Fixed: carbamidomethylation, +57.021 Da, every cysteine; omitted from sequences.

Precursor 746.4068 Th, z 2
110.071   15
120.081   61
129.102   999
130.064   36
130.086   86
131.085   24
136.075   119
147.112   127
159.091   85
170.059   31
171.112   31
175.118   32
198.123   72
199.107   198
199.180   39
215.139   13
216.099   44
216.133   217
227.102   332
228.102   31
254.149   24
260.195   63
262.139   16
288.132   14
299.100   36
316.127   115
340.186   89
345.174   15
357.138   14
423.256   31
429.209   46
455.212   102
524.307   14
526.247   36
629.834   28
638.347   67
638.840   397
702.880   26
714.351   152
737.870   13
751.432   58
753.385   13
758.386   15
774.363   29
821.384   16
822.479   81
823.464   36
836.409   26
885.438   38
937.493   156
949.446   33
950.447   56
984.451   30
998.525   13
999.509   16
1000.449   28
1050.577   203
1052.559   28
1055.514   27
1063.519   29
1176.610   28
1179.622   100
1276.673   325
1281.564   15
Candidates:
* SKPELDALNTYLK | near certain
Mods: none
Precursor mass error: +0.7 ppm
Matched intensity: 73%
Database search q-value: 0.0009
From protein: Large ribosomal subunit protein uL10 (rplp0, P22685)
Residues: 70-82
Taxon: Dictyostelium discoideum
Observed mass: 1490.799 Da
Cleavage: one end was not made by the enzyme
Stretches of unproven order: D6-A7
Fragment ions:
- 129.102: y1-H2O
- 638.840: y11++
- 227.102: internal PE
- 1276.673: y11
- 216.133: b2
- 1050.577: y9
- 199.107: b2-NH3
- 937.493: y8
- 147.112: y1
- 136.075: imm(Y)
- 455.212: internal PELD
- 1179.622: y10
- 340.186: internal PEL
- 130.086: y1-NH3
- 198.123: b2-H2O
- 638.347: y5
- 260.195: y2
- 751.432: y6
- 526.247: internal PELDA
- 423.256: y3
- 629.834: y11-H2O++
- 702.880: y12++
- 524.307: y4

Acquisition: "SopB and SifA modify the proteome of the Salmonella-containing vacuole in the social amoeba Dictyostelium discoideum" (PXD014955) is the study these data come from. The study covers Dictyostelium discoideum and Salmonella enterica subsp. enterica serovar Typhimurium str. 14028S. Sample details: fraction: gel slice 7. Digested with trypsin. Peptides were fragmented with HCD and the spectra were recorded on Q Exactive.